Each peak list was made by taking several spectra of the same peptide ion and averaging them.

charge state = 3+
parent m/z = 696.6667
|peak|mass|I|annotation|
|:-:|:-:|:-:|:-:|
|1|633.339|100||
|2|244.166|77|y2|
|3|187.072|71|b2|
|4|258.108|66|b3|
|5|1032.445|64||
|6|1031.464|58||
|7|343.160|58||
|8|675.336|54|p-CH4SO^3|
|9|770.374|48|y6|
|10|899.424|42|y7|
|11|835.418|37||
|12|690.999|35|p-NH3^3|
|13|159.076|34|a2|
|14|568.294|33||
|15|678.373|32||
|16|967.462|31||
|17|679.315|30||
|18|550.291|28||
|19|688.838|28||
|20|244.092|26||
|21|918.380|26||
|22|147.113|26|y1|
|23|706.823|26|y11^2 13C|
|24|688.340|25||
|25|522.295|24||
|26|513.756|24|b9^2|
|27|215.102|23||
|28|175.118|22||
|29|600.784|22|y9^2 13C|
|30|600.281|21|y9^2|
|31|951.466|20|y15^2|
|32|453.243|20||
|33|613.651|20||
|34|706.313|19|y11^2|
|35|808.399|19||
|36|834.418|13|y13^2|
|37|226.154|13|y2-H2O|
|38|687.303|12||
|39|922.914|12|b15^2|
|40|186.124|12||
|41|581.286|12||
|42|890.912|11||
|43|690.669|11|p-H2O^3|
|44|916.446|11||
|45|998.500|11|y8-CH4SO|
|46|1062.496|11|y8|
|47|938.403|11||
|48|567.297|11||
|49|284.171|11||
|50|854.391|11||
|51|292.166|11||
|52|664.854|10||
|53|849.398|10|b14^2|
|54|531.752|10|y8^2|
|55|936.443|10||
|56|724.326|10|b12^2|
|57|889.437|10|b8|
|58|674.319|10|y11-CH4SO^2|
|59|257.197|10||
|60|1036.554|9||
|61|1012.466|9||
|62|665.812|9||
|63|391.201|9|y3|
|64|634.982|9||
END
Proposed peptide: GEAYKKPDHYEEIHM(+15.99)PK
Estimated probability: 99%
Runners-up: none
Formula: C93H138N24O29S | Monoisotopic mass: 2086.9782 Da | Backbone bonds with an ion: 12 of 16 | Protein match: Cytochrome bo(3) ubiquinol oxidase subunit 1 (cyoB, P0ABI8) | Protein positions: 571-587

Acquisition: Species sampled: Escherichia coli. The spectra were recorded with HCD fragmentation.